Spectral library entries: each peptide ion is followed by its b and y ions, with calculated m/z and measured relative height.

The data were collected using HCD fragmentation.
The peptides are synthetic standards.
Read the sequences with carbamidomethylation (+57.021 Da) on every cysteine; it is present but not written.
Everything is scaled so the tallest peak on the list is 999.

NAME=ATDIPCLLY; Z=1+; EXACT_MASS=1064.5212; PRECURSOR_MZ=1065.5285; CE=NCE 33
173.092:70 (b2)
182.081:50 (y1)
288.119:969 (b3)
295.165:90 (y2)
401.203:210 (b4)
408.249:50 (y3)
498.256:70 (b5)
568.280:90 (y4)
658.286:450 (b6)
665.333:999 (y5)
771.371:360 (b7)
884.455:60 (b8)
END

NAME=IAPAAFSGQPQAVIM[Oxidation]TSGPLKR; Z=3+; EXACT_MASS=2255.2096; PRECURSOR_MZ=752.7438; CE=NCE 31
175.119:190 (y1)
185.128:190 (b2)
282.181:70 (b3)
303.214:40 (y2)
329.206:20 (y6++)
353.218:80 (b4)
379.730:40 (y7++)
424.255:70 (b5)
453.247:90 (y8++)
509.789:140 (y9++)
513.351:80 (y4)
559.324:40 (y10++)
570.372:190 (y5)
594.842:40 (y11++)
657.404:220 (y6)
658.871:30 (y12++)
707.398:999 (y13++)
715.377:50 (b8)
758.452:380 (y7)
771.427:40 (y14++)
799.938:210 (y15++)
843.454:460 (y16++)
905.487:390 (y8)
916.988:400 (y17++)
952.507:390 (y18++)
988.025:230 (y19++)
1018.571:410 (y9)
1036.552:170 (y20++)
1072.070:10 (y21++)
1117.640:160 (y10)
1188.677:170 (y11)
1316.735:30 (y12)
1413.788:310 (y13)
1598.868:10 (y15)
END

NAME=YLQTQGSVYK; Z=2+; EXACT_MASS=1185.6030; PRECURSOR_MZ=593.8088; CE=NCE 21
147.113:80 (y1)
277.155:679 (b2)
310.176:140 (y2)
405.213:320 (b3)
409.245:40 (y3)
455.735:609 (y8++)
496.277:50 (y4)
506.261:90 (b4)
512.277:170 (y9++)
553.298:310 (y5)
634.320:90 (b5)
681.357:180 (y6)
691.341:20 (b6)
778.373:10 (b7)
782.404:689 (y7)
877.441:30 (b8)
910.463:999 (y8)
1023.547:80 (y9)
1040.505:30 (b9)
END

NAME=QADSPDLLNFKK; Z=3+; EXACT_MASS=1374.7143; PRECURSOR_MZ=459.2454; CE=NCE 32
147.113:300 (y1)
200.103:30 (b2)
268.663:30 (y4++)
275.208:300 (y2)
325.205:20 (y5++)
381.747:120 (y6++)
402.162:100 (b4)
422.276:180 (y3)
439.261:40 (y7++)
487.787:999 (y8++)
531.303:170 (y9++)
536.319:789 (y4)
614.242:90 (b6)
615.312:659 (b11++)
649.403:749 (y5)
727.326:30 (b7)
762.487:410 (y6)
877.514:440 (y7)
974.567:200 (y8)
END

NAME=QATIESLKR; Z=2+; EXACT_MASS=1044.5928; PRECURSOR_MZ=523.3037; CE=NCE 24
175.119:250 (y1)
200.103:460 (b2)
301.151:120 (b3)
303.214:120 (y2)
316.690:30 (y5++)
373.232:80 (y6++)
414.235:60 (b4)
416.298:70 (y3)
423.756:340 (y7++)
503.330:519 (y4)
543.277:30 (b5)
632.373:779 (y5)
745.457:410 (y6)
846.504:999 (y7)
871.488:20 (b8)
917.541:130 (y8)
END

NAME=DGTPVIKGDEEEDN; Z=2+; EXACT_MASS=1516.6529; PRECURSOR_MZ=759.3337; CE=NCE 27
133.061:470 (y1)
173.056:90 (b2)
248.088:559 (y2)
274.103:450 (b3)
371.156:20 (b4)
377.130:120 (y3)
442.230:20 (b9++)
470.225:140 (b5)
506.173:40 (y4)
583.309:130 (b6)
622.786:999 (y11++)
635.216:20 (y5)
635.794:20 (b12++)
673.310:60 (y12++)
693.307:40 (b13++)
711.404:20 (b7)
768.425:20 (b8)
807.264:60 (y7)
883.452:40 (b9)
935.359:200 (y8)
1012.495:80 (b10)
1048.443:200 (y9)
1141.537:110 (b11)
1147.511:60 (y10)
1244.564:430 (y11)
1270.580:170 (b12)
1385.607:70 (b13)
END

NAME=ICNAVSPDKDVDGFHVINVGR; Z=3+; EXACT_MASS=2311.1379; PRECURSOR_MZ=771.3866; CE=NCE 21
274.122:250 (b2)
397.735:250 (y7++)
459.202:250 (b4)
499.780:916 (y9++)
558.270:83 (b5)
606.828:333 (y11++)
657.404:250 (y6)
728.389:166 (y13++)
794.463:166 (y7)
828.378:416 (b15++)
834.429:333 (y15++)
877.945:999 (y16++)
927.479:416 (y17++)
934.454:166 (b17++)
962.997:166 (y18++)
1020.019:333 (y19++)
1041.010:83 (b19++)
1100.504:166 (b10)
1314.599:250 (b12)
END

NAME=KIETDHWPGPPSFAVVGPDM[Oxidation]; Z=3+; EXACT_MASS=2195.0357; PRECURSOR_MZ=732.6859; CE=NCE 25
166.053:260 (y1)
281.080:90 (y2)
378.133:509 (y3)
435.154:999 (y4)
455.725:20 (b7++)
532.762:20 (b9++)
534.223:300 (y5)
581.288:20 (b10++)
633.291:30 (y6)
673.330:30 (b12++)
704.328:20 (y7)
724.362:50 (b6)
746.865:80 (b13++)
782.383:460 (b14++)
831.917:859 (b15++)
881.452:769 (b16++)
909.962:340 (b17++)
910.442:400 (b7)
1016.002:120 (b19++)
1064.516:20 (b9)
END

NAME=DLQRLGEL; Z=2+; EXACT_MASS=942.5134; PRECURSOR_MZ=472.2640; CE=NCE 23
132.102:779 (y1)
257.143:50 (b4++)
261.145:60 (y2)
313.685:80 (b5++)
318.166:60 (y3)
342.195:130 (b6++)
414.751:20 (y7++)
431.250:60 (y4)
513.278:420 (b4)
626.362:519 (b5)
683.383:490 (b6)
715.410:20 (y6)
812.426:999 (b7)
828.494:20 (y7)
END

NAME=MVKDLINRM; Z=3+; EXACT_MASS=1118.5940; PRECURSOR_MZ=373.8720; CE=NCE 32
150.058:50 (y1)
231.116:40 (b2)
306.159:70 (y2)
359.211:10 (b3)
420.202:999 (y3)
445.250:100 (y7++)
474.238:140 (b4)
533.286:300 (y4)
587.322:90 (b5)
646.370:260 (y5)
761.397:480 (y6)
889.492:30 (y7)
END

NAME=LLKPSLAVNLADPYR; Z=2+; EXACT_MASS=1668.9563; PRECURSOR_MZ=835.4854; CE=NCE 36
175.119:110 (y1)
227.175:30 (b2)
435.235:999 (y3)
550.262:20 (y4)
621.299:40 (y5)
722.401:30 (y13++)
734.383:30 (y6)
848.426:80 (y7)
947.495:80 (y8)
1018.532:110 (y9)
1131.616:50 (y10)
1218.648:80 (y11)
1315.700:589 (y12)
1443.795:20 (y13)
END

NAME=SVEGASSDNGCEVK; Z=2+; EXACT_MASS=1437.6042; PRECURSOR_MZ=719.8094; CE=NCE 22
147.113:100 (y1)
187.108:290 (b2)
246.181:60 (y2)
316.150:170 (b3)
373.172:70 (b4)
375.224:40 (y3)
444.209:180 (b5)
498.209:20 (y9++)
531.241:80 (b6)
533.727:20 (y10++)
535.254:20 (y4)
562.238:50 (y11++)
592.276:70 (y5)
626.759:999 (y12++)
676.293:20 (y13++)
706.319:80 (y6)
733.300:30 (b8)
821.346:150 (y7)
847.343:20 (b9)
908.378:290 (y8)
995.410:639 (y9)
1064.395:20 (b11)
1066.447:120 (y10)
1123.468:420 (y11)
1193.438:30 (b12)
1252.511:240 (y12)
1292.506:70 (b13)
END